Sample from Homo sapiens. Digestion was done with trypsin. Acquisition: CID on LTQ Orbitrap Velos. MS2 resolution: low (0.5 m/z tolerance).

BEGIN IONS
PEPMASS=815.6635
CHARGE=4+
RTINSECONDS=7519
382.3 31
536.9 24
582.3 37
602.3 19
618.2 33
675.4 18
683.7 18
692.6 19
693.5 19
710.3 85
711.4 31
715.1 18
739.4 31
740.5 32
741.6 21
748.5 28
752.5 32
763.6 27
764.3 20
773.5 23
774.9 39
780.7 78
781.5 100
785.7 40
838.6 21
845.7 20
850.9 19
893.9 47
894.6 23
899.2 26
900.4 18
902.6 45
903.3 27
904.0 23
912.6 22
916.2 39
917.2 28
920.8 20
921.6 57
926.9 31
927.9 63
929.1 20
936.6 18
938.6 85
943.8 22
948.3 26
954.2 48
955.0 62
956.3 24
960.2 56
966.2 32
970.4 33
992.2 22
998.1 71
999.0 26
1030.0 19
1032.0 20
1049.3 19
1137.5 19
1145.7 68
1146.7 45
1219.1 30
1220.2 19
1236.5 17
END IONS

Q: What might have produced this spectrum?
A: VDDEDK[+8.0142]QHFIPFQPVAGENDFLQTVINK[+8.0142] (confidence 0.99)

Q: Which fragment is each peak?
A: y3+ at 382.3, y5+ at 582.3, y8+ at 970.4, b10++ at 618.2, b12++ at 740.5, b15++ at 902.6, b20++ at 1145.7, b20+++ at 764.3, b21++ at 1219.1, b25+++ at 960.2, b26+++ at 998.1, b6+ or y6+ at 710.3, y22+++ or b22+++ at 850.9

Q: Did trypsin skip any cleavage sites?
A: None were missed.

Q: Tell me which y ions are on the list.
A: y3, y5 and y8.

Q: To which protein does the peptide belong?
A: Dedicator of cytokinesis protein 1 (DOCK1, Q14185), residues 340 to 367.

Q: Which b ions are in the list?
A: b10, b12, b15, b20, b21, b25 and b26.